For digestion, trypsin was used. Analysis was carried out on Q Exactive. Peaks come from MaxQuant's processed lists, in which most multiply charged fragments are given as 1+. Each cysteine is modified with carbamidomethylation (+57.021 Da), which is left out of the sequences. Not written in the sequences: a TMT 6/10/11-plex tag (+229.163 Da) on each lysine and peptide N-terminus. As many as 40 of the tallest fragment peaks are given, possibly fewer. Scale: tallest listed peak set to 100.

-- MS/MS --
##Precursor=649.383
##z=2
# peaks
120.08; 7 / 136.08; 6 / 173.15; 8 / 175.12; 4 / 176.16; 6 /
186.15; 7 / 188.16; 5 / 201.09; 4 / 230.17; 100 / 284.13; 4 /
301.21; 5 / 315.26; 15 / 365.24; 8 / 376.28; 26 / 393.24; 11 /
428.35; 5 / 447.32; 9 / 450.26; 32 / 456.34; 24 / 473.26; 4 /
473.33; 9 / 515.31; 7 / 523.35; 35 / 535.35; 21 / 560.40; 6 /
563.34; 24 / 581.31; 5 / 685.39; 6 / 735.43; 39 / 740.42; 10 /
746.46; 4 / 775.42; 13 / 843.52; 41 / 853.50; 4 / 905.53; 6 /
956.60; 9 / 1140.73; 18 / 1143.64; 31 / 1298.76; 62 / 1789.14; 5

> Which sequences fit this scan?
YGIPDFK
How sure: 0.98
Other possibilities: none

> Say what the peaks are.
376.28: y1; 523.35: y2; 735.43: y4; 905.53: y6; 393.24: b1; 450.26: b2; 563.34: b3; 775.42: b5; 365.24: a1; 535.35: a3; 120.08: immonium F; 136.08: immonium Y; 230.17: intact tag